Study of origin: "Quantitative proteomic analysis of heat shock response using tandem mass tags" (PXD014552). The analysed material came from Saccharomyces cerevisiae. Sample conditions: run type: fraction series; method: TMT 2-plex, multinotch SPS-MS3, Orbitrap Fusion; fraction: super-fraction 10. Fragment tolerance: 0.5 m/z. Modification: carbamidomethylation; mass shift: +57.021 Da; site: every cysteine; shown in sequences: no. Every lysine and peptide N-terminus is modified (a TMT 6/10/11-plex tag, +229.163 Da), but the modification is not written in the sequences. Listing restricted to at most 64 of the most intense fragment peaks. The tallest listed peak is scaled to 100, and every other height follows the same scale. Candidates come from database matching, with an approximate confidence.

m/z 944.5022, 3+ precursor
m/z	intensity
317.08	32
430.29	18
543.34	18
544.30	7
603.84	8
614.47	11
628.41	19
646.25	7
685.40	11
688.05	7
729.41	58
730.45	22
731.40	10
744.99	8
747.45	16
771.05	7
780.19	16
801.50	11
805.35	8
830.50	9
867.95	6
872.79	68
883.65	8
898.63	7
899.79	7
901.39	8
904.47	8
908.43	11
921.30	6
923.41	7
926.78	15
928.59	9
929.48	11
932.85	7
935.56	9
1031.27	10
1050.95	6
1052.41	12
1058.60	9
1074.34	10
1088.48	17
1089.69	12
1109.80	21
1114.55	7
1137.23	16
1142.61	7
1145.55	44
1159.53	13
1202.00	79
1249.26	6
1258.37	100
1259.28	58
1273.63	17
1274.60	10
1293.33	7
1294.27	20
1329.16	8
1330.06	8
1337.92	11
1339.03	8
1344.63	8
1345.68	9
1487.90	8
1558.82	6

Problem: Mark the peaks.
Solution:
317.08 → y3
430.29 → y4
543.34 → y5
614.47 → y6
685.40 → y7
928.59 → y9
1088.48 → y10
1159.53 → y11
1273.63 → y12
1344.63 → y13
901.39 → y18++
1052.41 → y21++
628.41 → b4
1487.90 → b13
1558.82 → b14
780.19 → b14++
872.79 → b16++
1074.34 → b19++
1109.80 → b20++
1145.55 → b21++
1202.00 → b22++
1258.37 → b23++
1329.16 → b25++
1142.61 → y11-NH3
1114.55 → b9-NH3
771.05 → b14-H2O++
1249.26 → b23-H2O++
729.41 → b5 or y14++
544.30 → y5 isotope
1274.60 → y12 isotope

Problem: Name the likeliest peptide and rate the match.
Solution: LATLTPGFTGADIANACNEAALIAAR (0.99)

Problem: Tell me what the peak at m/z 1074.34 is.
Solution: For m/z 1074.34, the assignment is b19++: the first 19 residues (LATLTPGFTGADIANACNE), charge 2+.

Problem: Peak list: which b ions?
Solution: b4, b13, b14, b16, b19, b20, b21, b22, b23 and b25.

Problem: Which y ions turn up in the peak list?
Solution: y3, y4, y5, y6, y7, y9, y10, y11, y12, y13, y18 and y21.

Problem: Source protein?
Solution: Mitochondrial inner membrane m-AAA protease component YTA10 (AFG3, P39925), residues 493 to 518.